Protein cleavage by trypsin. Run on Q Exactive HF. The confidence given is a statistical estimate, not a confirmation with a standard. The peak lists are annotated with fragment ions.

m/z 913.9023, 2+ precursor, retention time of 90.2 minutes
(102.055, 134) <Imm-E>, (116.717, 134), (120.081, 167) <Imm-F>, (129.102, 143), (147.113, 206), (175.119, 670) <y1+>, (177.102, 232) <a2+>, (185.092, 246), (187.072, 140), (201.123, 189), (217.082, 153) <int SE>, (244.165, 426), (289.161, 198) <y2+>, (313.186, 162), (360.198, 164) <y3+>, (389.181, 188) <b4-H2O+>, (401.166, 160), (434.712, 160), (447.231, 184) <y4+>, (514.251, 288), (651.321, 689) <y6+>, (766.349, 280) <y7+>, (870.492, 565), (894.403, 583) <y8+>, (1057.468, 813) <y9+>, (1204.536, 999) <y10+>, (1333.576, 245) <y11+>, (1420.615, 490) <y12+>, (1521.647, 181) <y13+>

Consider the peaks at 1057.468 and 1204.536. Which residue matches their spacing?
With a residue mass of 147.068, phenylalanine (F) matches the gap of 147.068.

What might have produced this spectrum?
GFTTSEFYQDGFSANR
Reliability: 0.99

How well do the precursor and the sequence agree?
The mass error is -0.4 ppm, as the calculated m/z is 913.9026.